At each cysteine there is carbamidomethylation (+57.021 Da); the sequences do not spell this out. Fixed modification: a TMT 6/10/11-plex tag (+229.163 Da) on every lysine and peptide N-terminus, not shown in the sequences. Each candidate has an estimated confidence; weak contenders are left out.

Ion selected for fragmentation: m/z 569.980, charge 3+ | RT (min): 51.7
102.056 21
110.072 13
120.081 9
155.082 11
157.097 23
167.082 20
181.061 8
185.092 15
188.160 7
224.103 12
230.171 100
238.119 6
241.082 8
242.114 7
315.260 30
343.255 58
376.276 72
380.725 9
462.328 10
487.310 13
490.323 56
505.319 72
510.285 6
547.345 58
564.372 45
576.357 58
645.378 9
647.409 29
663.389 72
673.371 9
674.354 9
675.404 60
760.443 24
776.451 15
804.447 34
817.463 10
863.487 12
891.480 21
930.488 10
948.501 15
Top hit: LFGQESGPSAEK (0.90)
Modifications: only the fixed ones
Monoisotopic mass: 1706.9245 Da
Bonds covered: 11 of 11
Protein match: FUN14 domain-containing protein 2 (Fundc2, Q9D6K8)
Position in protein: 31-42
Species: Mus musculus
Measured neutral mass: 1706.918 Da
Ions assigned: 102.056: E immonium, 120.081: F immonium, 155.082: int(GP), 157.097: int(PS-CO), 167.082: int(PS-H2O), 185.092: int(PS), 224.103: int(SGP-H2O), 230.171: tag ion, 242.114: int(SGP), 315.260: a1, 343.255: b1, 376.276: y1, 380.725: y5^2+, 462.328: a2, 487.310: y2-H2O, 490.323: b2, 505.319: y2, 547.345: b3, 576.357: y3, 645.378: y4-H2O, 647.409: a4, 663.389: y4, 675.404: b4, 760.443: y5, 776.451: a5, 804.447: b5, 817.463: y6, 863.487: a6, 891.480: b6, 930.488: b7-H2O, 948.501: b7

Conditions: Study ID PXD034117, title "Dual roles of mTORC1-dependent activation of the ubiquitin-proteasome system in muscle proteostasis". The sample analysed here came from Mus musculus. The proteins underwent trypsin digestion. Mass spectrometer used: Q Exactive HF.